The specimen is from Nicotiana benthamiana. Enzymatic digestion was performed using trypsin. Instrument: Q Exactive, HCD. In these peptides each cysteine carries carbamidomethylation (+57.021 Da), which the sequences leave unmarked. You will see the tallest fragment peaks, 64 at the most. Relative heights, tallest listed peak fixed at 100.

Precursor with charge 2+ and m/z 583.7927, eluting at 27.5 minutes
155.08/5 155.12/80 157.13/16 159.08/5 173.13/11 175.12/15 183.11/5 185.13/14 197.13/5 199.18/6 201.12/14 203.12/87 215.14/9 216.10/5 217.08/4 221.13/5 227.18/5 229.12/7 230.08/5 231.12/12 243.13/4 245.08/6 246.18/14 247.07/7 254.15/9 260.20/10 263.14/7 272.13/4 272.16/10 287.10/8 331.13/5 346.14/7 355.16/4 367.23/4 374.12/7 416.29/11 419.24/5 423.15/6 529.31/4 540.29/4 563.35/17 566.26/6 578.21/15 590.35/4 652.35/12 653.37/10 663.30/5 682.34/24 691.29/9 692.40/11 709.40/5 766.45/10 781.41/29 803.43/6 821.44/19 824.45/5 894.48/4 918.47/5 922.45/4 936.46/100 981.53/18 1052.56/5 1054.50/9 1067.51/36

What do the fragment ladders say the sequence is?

Converting the precursor at m/z 583.7927 (2+) to neutral mass gives 1165.571 Da.

y series, reading in from the C-terminus, initial value water plus a proton (19.018):
y2 246.18: +227.16 = possibly K + V (order not shown)
y4 416.29: +170.11 = possibly A + V, or G + L/I (order not shown)
y5 563.35: +147.06 = F
y6 692.40: +129.05 = E
y7 821.44: +129.04 = E
y8 936.46: +115.02 = D
y9 1067.51: +131.05 = M
Going from the last y ion to the whole peptide (MH+): 99.07 = V

b-ion series, N-terminus onward, starting at 1.007 (a proton):
b2 231.12: +230.11 = possibly M + V (order not shown)
b3 346.14: +115.02 = D

Sequence with mass gaps: VMDEEF{170.11}{227.16}.

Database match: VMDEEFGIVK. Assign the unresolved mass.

GI accounts for the 170.11 gap (calc. 170.106).
VK accounts for the 227.16 gap (calc. 227.163).
Peptide mass: 1165.569 Da (calculated).

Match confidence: 99%
Fragment assignments: y8 (936.46), a2 (203.12), y9 (1067.51), y7 (821.44), y5 (563.35), y2 (246.18), b2 (231.12), y6 (692.40), y4 (416.29), internal-DEE (374.12), b3 (346.14), y7-18 (803.43)